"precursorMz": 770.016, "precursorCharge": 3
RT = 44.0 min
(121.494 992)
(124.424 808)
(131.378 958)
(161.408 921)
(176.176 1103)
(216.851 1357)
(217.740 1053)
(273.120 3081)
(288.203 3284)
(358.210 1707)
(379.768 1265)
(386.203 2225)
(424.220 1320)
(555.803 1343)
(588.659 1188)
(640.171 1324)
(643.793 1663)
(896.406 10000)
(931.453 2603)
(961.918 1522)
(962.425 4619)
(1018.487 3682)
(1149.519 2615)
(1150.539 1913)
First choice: ASNIMPSSSFHMSPTSNEDLR
How sure: 0.90
Modifications: none; Elemental formula: C95H150N28O35S2; Calculated mass: 2307.0260 Da; Intensity explained: 62%; Protein match: Rab11 family-interacting protein 2 (RAB11FIP2, Q7L804); Protein positions: 414-434; Organism: Homo sapiens; Precursor neutral mass: 2307.026 Da
Matched peaks:
b3 273.12
y2 288.20
a4 358.21
b4 386.20
y11++ 643.79
y16++ 896.41
y8 931.45
y17++ 961.92
y9 1018.49
y10 1149.52

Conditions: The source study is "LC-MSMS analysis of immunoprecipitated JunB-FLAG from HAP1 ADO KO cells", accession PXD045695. In terms of species, the sample is from Homo sapiens. Experimental condition: strain: HAP1; material: cells; genotype: ADO knockout, transfected with JUNB-FLAG plasmid; health: chronic myelogenous leukemia derived cell line; treatment: non-targeting control siRNA; dose: 25 nM siRNA; medium: IMDM; extract: JUNB-FLAG immunoprecipitation (Flag-Trap), Arg-C digest. Peptides were fragmented with HCD and the spectra were recorded on Orbitrap Eclipse.